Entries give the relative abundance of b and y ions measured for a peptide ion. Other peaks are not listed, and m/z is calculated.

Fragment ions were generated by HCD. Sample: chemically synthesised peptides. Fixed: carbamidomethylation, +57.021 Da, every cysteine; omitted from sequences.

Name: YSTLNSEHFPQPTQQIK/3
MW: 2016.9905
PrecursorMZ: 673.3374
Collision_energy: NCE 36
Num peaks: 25
147.113 16 y1
251.103 21 b2
260.197 12 y2
352.150 1 b3
357.711 5 y6^2+
388.255 8 y3
470.267 4 y8^2+
516.314 8 y4
543.801 2 y9^2+
612.330 5 y10^2+
617.362 9 y5
714.414 100 y6
720.367 2 y12^2+
777.389 11 y13^2+
833.931 5 y14^2+
842.473 3 y7
884.455 5 y15^2+
927.971 6 y16^2+
932.411 3 b8
939.526 96 y8
1079.479 1 b9
1086.594 25 y9
1223.653 8 y10
1352.696 1 y11
1439.728 1 y12

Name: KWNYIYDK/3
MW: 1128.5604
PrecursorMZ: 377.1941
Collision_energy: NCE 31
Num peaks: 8
147.113 100 y1
158.094 6 b2^2+
262.140 72 y2
315.182 3 b2
425.203 89 y3
429.224 22 b3
538.287 10 y4
592.288 36 b4

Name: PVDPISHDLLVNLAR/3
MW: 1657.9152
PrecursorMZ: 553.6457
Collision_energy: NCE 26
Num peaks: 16
175.119 19 y1
197.128 36 b2
312.155 26 b3
373.695 9 b7^2+
431.209 41 b8^2+
473.283 23 y4
487.751 26 b9^2+
525.806 17 y9^2+
544.293 21 b10^2+
569.322 10 y10^2+
572.352 33 y5
674.391 54 y12^2+
685.436 19 y6
731.904 100 y13^2+
781.438 36 y14^2+
913.547 18 y8

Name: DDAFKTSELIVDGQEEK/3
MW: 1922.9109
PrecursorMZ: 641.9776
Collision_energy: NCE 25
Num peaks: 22
147.113 14 y1
231.061 7 b2
276.155 5 y2
302.098 8 b3
402.690 24 y7^2+
449.167 3 b4
459.232 9 y8^2+
504.238 11 b9^2+
515.774 3 y9^2+
560.780 9 b10^2+
590.278 33 y5
610.314 5 b11^2+
705.305 93 y6
804.373 100 y7
811.917 5 y14^2+
824.889 3 b15^2+
847.436 4 y15^2+
889.410 5 b16^2+
894.384 36 b8
917.457 20 y8
1007.468 62 b9
1120.552 20 b10

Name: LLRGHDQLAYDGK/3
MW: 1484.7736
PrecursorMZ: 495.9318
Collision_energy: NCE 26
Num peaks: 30
147.113 7 y1
204.134 75 y2
227.175 1 b2
289.182 11 b5^2+
319.161 9 y3
333.676 1 y6^2+
346.696 39 b6^2+
383.277 2 b3
397.706 1 y7^2+
410.725 100 b7^2+
440.298 1 b4
455.219 2 y8^2+
467.267 60 b8^2+
482.225 19 y4
502.785 52 b9^2+
552.259 1 y10^2+
553.262 49 y5
577.357 19 b5
584.317 9 b10^2+
630.310 7 y11^2+
641.831 71 b11^2+
666.346 33 y6
670.341 7 b12^2+
686.852 8 y12^2+
692.384 20 b6
794.404 8 y7
820.442 8 b7
909.431 5 y8
933.526 2 b8
1004.564 3 b9

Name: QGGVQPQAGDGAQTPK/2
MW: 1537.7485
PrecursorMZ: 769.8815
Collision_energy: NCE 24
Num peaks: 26
186.087 1 b2
243.109 3 b3
244.166 11 y2
342.177 18 b4
345.213 4 y3
470.236 29 b5
473.272 1 y4
535.267 20 y11^2+
567.289 1 b6
599.297 8 y12^2+
601.330 7 y6
677.341 3 y14^2+
695.347 2 b7
705.852 2 y15^2+
716.357 2 y7
766.384 4 b8
773.379 15 y8
844.416 10 y9
938.433 2 b10
972.474 3 y10
1066.491 1 b12
1069.527 100 y11
1194.550 1 b13
1197.586 10 y12
1295.597 3 b14
1353.676 1 y14

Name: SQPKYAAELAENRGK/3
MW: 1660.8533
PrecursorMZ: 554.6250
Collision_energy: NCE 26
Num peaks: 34
147.113 1 y1
204.134 1 y2
216.098 32 b2
237.643 1 y4^2+
302.164 1 y5^2+
313.151 1 b3
337.683 5 y6^2+
338.177 1 b6^2+
360.235 1 y3
373.695 1 b7^2+
394.225 8 y7^2+
438.217 3 b8^2+
458.746 1 y8^2+
474.278 4 y4
494.265 1 y9^2+
494.759 3 b9^2+
529.783 1 y10^2+
530.277 1 b10^2+
603.321 9 y5
611.315 6 y11^2+
674.358 14 y6
675.362 7 y12^2+
723.889 100 y13^2+
729.870 1 b13^2+
746.383 2 b7
758.381 1 b14^2+
787.442 4 y7
875.426 7 b8
916.485 1 y8
987.522 1 y9
988.510 1 b9
1058.559 1 y10
1059.547 1 b10
1221.622 2 y11

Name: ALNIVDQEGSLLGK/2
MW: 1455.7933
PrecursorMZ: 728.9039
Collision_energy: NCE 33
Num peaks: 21
147.113 9 y1
185.128 40 b2
204.134 29 y2
299.171 100 b3
317.218 19 y3
412.255 24 b4
430.302 10 y4
511.324 4 b5
517.334 7 y5
523.280 1 y10^2+
574.356 22 y6
579.822 1 y11^2+
626.351 1 b6
703.398 14 y7
831.457 11 y8
940.473 1 b9
946.484 57 y9
1045.552 66 y10
1140.589 1 b11
1158.636 13 y11
1272.679 8 y12

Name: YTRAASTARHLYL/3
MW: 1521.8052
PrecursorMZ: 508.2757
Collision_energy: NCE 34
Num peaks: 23
132.102 11 y1
265.118 1 b2
295.165 16 y2
325.666 1 b6^2+
421.219 2 b3
437.251 1 y7^2+
489.759 36 b9^2+
492.257 1 b4
545.308 2 y4
558.289 100 b10^2+
563.294 3 b5
614.831 84 b11^2+
629.854 1 y11^2+
650.326 2 b6
680.378 3 y12^2+
696.363 19 b12^2+
701.409 1 y5
751.373 1 b7
772.446 2 y6
822.410 2 b8
873.494 1 y7
960.526 1 y8
978.512 3 b9